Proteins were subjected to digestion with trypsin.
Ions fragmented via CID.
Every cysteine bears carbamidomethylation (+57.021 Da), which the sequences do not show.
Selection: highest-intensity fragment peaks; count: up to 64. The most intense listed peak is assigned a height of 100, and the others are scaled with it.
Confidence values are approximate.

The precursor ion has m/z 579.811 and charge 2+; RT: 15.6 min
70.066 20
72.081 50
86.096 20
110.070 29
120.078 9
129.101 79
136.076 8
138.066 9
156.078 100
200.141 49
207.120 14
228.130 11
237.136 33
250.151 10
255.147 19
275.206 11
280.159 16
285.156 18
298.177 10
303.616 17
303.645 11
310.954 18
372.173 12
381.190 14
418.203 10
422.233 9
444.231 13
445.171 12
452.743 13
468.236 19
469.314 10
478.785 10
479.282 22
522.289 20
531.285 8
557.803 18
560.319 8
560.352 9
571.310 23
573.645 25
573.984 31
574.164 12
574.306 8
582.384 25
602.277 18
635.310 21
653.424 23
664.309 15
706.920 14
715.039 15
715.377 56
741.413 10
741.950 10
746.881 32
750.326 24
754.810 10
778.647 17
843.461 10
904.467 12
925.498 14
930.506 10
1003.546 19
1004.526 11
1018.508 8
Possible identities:
- SDLKPSLYVH - 99%
Modifications: none
Explained intensity: 38%
Cleavages seen: 7 of 9
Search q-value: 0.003
Cleavage: one end was not made by the enzyme
Peak annotations: y(1)+ at 156.078 | y(6)+ at 715.377 | immonium V at 72.081 | y(2)-H2O+ at 237.136 | immonium H at 110.070 | immonium P at 70.066 | immonium L/I at 86.096 | y(2)+ at 255.147 | b(9)+ at 1003.546 | b(8)-NH3++ at 444.231 | b(8)++ at 452.743 | b(8)+ at 904.467 | b(7)+ at 741.413 | y(7)+ at 843.461 | y(3)+ at 418.203 | int PSL at 298.177 | y(8)++ at 478.785 | y(1)-H2O+ at 138.066 | y(7)++ at 422.233 | y(4)+ at 531.285 | immonium Y at 136.076